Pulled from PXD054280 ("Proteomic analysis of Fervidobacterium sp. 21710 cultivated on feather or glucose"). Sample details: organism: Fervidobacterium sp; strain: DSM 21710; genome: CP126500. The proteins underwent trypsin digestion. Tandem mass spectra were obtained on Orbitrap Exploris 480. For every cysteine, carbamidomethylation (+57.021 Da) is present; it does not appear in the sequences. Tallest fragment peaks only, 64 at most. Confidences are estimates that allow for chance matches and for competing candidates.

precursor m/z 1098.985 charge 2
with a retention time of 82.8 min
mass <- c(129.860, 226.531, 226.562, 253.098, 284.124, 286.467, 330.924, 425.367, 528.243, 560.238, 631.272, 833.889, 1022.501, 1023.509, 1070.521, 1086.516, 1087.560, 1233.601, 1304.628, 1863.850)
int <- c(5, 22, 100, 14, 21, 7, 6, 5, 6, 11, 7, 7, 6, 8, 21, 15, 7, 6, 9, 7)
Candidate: WM(+15.99)PGEFEAYPSTTGVYSMK
Confidence: very likely
Lower-ranked matches: none close
Formula: C100H141N21O31S2; Cleavages seen: 5 of 18; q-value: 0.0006; Neutral mass: 2195.955 Da
Fragment annotation:
- y10, 1070.521
- y12, 1304.628
- y17, 1863.850
- y11, 1233.601
- y4, 528.243